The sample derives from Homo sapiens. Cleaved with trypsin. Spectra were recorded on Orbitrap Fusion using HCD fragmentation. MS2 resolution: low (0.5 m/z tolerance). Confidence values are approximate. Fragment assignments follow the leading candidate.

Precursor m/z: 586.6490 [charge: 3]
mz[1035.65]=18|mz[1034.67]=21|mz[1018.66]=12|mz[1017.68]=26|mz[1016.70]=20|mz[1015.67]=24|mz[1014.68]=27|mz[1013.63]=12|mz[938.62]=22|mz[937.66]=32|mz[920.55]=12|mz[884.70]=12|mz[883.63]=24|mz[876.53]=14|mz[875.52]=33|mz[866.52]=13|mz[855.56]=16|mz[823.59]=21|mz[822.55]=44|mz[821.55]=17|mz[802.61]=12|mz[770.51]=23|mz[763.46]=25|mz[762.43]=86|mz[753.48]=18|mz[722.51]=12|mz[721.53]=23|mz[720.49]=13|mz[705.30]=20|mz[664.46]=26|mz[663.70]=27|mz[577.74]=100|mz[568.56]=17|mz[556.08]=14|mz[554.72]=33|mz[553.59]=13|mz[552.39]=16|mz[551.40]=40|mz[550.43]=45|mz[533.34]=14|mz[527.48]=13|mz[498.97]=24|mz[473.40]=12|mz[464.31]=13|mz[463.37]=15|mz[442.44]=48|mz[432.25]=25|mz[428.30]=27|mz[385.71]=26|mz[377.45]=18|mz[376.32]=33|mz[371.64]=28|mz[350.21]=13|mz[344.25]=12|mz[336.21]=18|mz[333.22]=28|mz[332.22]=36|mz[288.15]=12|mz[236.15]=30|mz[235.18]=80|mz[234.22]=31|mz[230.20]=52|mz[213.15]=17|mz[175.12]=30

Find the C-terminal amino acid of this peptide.
It is arginine (R).

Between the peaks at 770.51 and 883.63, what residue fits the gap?
The separation is 113.12, consistent with leucine or isoleucine (L/I) at residue mass 113.08.

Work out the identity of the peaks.
175.12 [y(1)], 344.25 [y(3)-NH3 or y(7)-H2O++], 350.21 [b(4)++], 432.25 [y(4)], 442.44 [b(6)++], 498.97 [b(7)++], 527.48 [b(8)++], 556.08 [b(9)++], 705.30 [y(7)], 753.48 [b(5)-NH3], 762.43 [y(8)], 763.46 [y(8) M+1], 770.51 [b(5)], 866.52 [b(6)-NH3], 875.52 [y(9)], 876.53 [y(9) M+1], 883.63 [b(6)], 884.70 [b(6) M+1]

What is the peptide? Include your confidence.
(tmt)-RPESALLGGSEAGER (confidence 99%)

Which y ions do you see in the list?
y1, y4, y7, y8 and y9.

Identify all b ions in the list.
b4, b5, b6, b7, b8 and b9.

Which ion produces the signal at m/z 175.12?
At m/z 175.12: y(1), corresponding to the last residue (R), charge 1+.

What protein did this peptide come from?
Neurosecretory protein VGF (VGF, O15240), residues 281 to 295.